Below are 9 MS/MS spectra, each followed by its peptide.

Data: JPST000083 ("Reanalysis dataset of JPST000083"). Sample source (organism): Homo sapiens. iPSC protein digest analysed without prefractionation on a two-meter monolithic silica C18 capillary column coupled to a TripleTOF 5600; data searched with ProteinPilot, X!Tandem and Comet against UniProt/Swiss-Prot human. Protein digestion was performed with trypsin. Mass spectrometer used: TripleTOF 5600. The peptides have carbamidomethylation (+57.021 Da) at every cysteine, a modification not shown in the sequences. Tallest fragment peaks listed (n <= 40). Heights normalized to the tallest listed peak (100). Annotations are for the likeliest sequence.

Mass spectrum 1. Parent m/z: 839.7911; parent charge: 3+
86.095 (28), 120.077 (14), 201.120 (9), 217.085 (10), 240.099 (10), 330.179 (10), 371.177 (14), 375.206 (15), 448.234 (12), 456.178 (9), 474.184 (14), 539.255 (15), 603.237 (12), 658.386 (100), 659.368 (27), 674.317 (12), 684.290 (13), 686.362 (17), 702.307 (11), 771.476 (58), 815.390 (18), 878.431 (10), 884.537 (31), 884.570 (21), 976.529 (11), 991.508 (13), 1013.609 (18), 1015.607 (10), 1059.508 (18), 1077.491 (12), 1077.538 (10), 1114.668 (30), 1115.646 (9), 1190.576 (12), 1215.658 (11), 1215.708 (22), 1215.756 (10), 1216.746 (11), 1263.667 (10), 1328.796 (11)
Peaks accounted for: 448.234: y3 +CLR, 658.386: y5 +PL, 884.537: y7 +II, 1215.658: y10 +TTE, 1328.796: y11 +L, 217.085: b2 +TD, 474.184: b4 +EQ, 603.237: b5 +E, 702.307: b6 +V, 815.390: b7 +I, 456.178: b4-18, 684.290: b6-18, 371.177: int. PLC, 375.206: int. INF, 86.095: Imm-L/I
Proposed peptides:
* TDEQEVINFLLTTEIIPLCLR (0.90)

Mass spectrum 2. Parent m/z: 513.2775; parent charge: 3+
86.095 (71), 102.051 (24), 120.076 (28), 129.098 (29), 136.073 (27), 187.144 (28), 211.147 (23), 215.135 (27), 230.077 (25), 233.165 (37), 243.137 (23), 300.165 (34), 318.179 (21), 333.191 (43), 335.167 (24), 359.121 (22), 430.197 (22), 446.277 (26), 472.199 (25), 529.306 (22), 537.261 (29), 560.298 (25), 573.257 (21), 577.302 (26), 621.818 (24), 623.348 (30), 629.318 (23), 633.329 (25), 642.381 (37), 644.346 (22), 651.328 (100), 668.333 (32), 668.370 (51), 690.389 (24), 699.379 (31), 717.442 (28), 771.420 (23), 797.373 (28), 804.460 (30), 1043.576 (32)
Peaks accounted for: 333.191: y2 +WK, 446.277: y3 +L, 717.442: y6 +GTI, 804.460: y7 +S, 318.179: b3 +LFG, 560.298: b5 +IE, 300.165: b3-18, 629.318: b6-18, 233.165: a2, 86.095: Imm-L/I
Proposed peptides:
* LFGIESSSGTILWK (0.90)

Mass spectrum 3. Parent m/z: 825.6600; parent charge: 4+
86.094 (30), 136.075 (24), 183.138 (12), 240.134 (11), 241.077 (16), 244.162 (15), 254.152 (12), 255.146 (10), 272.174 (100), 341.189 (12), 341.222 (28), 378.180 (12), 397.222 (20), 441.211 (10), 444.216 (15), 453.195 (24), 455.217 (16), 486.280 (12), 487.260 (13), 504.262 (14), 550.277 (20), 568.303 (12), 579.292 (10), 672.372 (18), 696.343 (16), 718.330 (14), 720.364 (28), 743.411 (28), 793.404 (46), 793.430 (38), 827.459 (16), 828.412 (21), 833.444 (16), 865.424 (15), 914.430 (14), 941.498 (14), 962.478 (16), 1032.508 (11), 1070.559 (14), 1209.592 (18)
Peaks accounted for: 244.162: y2 +PK, 341.222: y3 +P, 696.343: y6 +PEE, 793.404: y7 +P, 1209.592: y13, 444.216: b4, 720.364: b6 +YL, 833.444: b7 +I, 962.478: b8 +E, 86.094: Imm-L/I, 136.075: Imm-Y
Proposed peptides:
* NITDYLIEEVSAEEEELLGSSGGAPPEEPPK (0.90)

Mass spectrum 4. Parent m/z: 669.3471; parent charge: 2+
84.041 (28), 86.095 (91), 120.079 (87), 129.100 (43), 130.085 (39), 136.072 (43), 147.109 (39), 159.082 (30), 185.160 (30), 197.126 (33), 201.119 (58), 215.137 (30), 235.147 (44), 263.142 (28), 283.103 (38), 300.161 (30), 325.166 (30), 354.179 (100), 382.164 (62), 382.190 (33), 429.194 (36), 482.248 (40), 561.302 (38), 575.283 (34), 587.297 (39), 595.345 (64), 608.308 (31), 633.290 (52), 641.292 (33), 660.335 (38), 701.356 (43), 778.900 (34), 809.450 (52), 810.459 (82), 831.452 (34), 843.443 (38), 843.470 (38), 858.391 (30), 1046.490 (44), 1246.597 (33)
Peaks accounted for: 633.290: y5, 843.443: y7 +PL, 283.103: b3 +(-17.03)-QGN, 130.085: y1-17, 575.283: b6-17, 660.335: prec-18(2+), 86.095: Imm-L/I
Proposed peptides:
* (-17.03)-QGNVLPLWGNEK (0.90)

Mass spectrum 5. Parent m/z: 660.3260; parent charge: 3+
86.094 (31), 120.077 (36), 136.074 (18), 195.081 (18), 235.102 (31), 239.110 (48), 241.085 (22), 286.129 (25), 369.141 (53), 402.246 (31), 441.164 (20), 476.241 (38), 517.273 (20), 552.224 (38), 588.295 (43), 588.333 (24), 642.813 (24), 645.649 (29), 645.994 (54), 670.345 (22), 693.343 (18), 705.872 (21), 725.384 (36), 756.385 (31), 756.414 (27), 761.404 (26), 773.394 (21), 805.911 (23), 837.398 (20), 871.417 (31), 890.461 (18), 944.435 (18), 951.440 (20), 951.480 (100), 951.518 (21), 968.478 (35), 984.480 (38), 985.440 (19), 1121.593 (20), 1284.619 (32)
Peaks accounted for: 670.345: y12(2+), 705.872: y13(2+) +A, 756.385: y14(2+) +T, 805.911: y15(2+) +V, 241.085: b2 +(-17.03)-QE, 369.141: b3 +Q, 944.435: y8-17, 552.224: b5-17
Proposed peptides:
* (-17.03)-QEQVTAAVAHAVEQQMQK (0.90)

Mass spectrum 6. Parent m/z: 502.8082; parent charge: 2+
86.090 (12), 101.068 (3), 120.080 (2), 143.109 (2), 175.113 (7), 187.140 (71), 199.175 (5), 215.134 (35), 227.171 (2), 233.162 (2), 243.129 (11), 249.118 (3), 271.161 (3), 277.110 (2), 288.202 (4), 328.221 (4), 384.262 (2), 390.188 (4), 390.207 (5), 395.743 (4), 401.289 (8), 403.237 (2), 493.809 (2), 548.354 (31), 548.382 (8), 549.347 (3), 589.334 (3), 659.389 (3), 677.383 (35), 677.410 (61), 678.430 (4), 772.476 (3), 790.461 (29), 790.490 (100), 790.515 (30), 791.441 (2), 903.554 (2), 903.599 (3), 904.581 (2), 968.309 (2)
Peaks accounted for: 288.202: y2 +LR, 401.289: y3 +L, 548.354: y4 +F, 677.410: y5 +E, 790.490: y6 +I, 395.743: y6(2+), 903.554: y7 +L, 328.221: b3 +TLI, 384.262: y3-17, 659.389: y5-18, 772.476: y6-18, 493.809: prec-18(2+), 120.080: Imm-F
Proposed peptides:
* TLIEFLLR (0.99)

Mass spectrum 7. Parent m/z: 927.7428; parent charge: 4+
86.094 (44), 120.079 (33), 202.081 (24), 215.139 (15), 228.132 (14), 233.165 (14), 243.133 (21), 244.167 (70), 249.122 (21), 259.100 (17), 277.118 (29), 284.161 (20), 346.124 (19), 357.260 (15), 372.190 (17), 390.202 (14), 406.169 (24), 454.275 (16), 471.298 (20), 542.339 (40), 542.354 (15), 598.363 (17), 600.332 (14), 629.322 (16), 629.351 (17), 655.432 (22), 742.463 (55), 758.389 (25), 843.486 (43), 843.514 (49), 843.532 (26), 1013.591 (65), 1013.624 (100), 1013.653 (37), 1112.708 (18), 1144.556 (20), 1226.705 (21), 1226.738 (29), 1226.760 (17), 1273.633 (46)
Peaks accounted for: 244.167: y2 +PK, 471.298: y4 +NL, 542.339: y5 +A, 843.486: y8 +TSI, 1013.591: y10 +GL, 1226.705: y12 +NV, 202.081: b2 +SN, 629.322: b6, 1144.556: b11, 454.275: y4-17, 346.124: int. TDE, 372.190: int. LEF-18, 390.202: int. LEF, 86.094: Imm-L/I, 120.079: Imm-F
Proposed peptides:
* SNEGKLEGLTDEFEELEFLSTINVGLTSIANLPK (0.90)

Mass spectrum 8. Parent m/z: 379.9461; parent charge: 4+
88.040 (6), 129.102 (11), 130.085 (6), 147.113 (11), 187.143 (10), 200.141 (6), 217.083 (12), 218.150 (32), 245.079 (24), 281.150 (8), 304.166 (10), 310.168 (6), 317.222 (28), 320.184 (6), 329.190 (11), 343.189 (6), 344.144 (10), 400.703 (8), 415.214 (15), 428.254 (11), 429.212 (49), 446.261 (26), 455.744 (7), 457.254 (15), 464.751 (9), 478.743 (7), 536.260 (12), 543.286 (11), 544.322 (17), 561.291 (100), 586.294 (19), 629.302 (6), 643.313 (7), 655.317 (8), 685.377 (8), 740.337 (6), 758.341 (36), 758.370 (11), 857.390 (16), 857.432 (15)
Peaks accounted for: 147.113: y1 +K, 218.150: y2 +A, 317.222: y3 +V, 446.261: y4 +E, 561.291: y5 +D, 281.150: y5(2+), 457.254: b4, 586.294: b5 +E, 685.377: b6 +V, 343.189: b6(2+), 400.703: b7(2+) +D, 857.432: b8 +G, 429.212: b8(2+), 478.743: b9(2+) +V, 536.260: b10(2+) +D, 129.102: y1-18, 130.085: y1-17, 200.141: y2-18, 428.254: y4-18, 543.286: y5-18, 217.083: int. DE-28, 245.079: int. DE, 344.144: int. DEV, 88.040: Imm-D
Proposed peptides:
* RKGDEVDGVDEVAK (0.99)

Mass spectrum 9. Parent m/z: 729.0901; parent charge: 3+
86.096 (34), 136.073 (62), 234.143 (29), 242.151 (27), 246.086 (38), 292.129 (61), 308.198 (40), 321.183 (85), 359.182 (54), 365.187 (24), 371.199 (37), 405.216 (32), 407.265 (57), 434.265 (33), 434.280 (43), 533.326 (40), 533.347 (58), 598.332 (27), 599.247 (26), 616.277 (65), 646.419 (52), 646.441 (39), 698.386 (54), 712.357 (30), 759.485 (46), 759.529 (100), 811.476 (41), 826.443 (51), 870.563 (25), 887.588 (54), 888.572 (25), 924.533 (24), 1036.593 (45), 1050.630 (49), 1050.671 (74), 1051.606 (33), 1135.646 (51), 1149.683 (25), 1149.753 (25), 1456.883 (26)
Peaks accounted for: 234.143: y2 +SK, 321.183: y3 +S, 434.265: y4 +L, 533.326: y5 +V, 646.419: y6 +L, 759.485: y7 +L, 1050.630: y9 +YQ, 1149.683: y10 +V, 1456.883: y13 +PPL, 246.086: b2 +MN, 359.182: b3 +L, 616.277: b5 +QE, 599.247: b5-17, 308.198: int. IPP, 405.216: int. YQL, 407.265: int. PPLV, 698.386: int. PPLVYQ, 86.096: Imm-L/I, 136.073: Imm-Y
Proposed peptides:
* MNLQEIPPLVYQLLVLSSK (0.99)